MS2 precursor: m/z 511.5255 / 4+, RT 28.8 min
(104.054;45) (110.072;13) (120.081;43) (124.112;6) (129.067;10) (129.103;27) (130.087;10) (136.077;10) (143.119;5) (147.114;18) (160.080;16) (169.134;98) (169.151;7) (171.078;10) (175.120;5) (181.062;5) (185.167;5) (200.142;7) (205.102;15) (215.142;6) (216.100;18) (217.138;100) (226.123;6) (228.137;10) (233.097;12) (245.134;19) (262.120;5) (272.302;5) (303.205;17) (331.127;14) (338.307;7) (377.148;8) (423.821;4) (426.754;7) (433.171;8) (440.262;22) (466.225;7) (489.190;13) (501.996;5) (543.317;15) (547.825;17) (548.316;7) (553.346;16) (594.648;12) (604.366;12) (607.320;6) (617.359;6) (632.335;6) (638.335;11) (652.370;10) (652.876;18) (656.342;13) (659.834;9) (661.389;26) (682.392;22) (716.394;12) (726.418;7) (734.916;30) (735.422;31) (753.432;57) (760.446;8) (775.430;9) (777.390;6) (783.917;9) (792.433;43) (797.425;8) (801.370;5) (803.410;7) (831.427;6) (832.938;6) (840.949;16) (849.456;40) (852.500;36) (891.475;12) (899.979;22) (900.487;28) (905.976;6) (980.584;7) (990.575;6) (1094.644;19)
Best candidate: IMTNDFNLNKVAELHGVK
Match probability: 99%
Cleavages seen: 15 of 17; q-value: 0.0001
Assigned peaks: a2 = 217.14 | y7 = 753.43 | immonium M = 104.05 | immonium F = 120.08 | y14 2+ = 792.43 | y15 2+ = 849.46 | y8 = 852.50 | y7-H2O = 735.42 | y13 2+ = 734.92 | y16 2+ isotope = 900.49 | y1-H2O = 129.10 | y12 2+ = 661.39 | y4 = 440.26 | y6 = 682.39 | y16 2+ = 899.98 | y10 = 1094.64 | b2 = 245.13 | y1 = 147.11 | y12-NH3 2+ = 652.88 | internal TN = 216.10 | y3 = 303.21 | y10 2+ = 547.83 | y5 = 553.35 | y15-NH3 2+ = 840.95 | internal MT-CO = 205.10 | internal TND = 331.13 | immonium H = 110.07 | internal MT = 233.10 | y11 2+ = 604.37 | y16-NH3 2+ = 891.48 | y12-H2O 2+ = 652.37 | y1-NH3 = 130.09 | y6 3+ = 228.14 | y14-NH3 2+ = 783.92 | internal NDF = 377.15 | y8 2+ = 426.75 | y9 = 980.58 | y13-NH3 2+ = 726.42 | internal FN = 262.12

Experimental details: The sample analysed here came from Desulfofundulus sp. TPOSR. Enzyme: trypsin. Acquisition details: instrument Orbitrap Exploris 480, fragmentation HCD.